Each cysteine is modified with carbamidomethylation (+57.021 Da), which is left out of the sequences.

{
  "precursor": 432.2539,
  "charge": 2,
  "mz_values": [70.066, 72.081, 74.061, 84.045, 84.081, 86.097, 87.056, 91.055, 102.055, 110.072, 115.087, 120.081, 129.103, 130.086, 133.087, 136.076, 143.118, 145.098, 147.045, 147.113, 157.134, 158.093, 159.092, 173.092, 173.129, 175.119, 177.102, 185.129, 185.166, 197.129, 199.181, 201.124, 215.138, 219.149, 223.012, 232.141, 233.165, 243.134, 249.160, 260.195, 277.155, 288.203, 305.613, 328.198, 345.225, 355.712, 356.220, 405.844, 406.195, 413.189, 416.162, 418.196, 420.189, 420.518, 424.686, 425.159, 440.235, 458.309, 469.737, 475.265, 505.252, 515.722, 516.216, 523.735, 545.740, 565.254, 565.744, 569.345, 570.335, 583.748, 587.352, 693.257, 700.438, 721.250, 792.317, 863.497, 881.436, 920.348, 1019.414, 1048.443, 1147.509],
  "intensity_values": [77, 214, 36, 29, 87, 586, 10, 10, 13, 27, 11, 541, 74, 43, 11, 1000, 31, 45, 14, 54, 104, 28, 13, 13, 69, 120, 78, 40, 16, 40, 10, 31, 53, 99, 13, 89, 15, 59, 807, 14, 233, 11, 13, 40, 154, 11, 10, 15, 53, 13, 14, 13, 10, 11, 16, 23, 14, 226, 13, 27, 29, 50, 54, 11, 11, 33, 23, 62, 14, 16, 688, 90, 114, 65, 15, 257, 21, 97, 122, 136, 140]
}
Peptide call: YLEILGR
Conf.: 99%
Alternatives: n/a
Molecular formula: C40H66N10O11
Calculated monoisotopic mass: 862.4913 Da
Precursor mass error: +2.3 ppm
Intensity explained: 61%
Cleavages seen: 6 of 6
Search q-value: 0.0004
Precursor neutral mass: 862.493 Da
Marked peaks: 136.076 is imm. Y, 249.160 is a2, 587.352 is y5, 86.097 is imm. L/I, 863.497 is p, 277.155 is b2, 458.309 is y4, 345.225 is y3, 175.119 is y1, 700.438 is y6, 232.141 is y2, 569.345 is y5-H2O, 243.134 is internal LE, 406.195 is b3, 215.138 is internal LE-CO, 328.198 is y3-NH3, 84.045 is imm. E-H2O, 158.093 is y1-NH3, 102.055 is imm. E, 356.220 is internal LEI

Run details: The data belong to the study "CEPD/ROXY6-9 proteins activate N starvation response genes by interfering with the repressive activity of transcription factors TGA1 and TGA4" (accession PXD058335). The sample material stems from Arabidopsis thaliana. Conditions of this sample: strain: Col-0; material: root; treatment: biotin 150 µM, 1 h; extract: streptavidin pull-down of biotinylated proteins. Proteins were digested with trypsin. Instrument for these spectra: Q Exactive HF. Peaks come from MaxQuant's processed lists, in which most multiply charged fragments are given as 1+.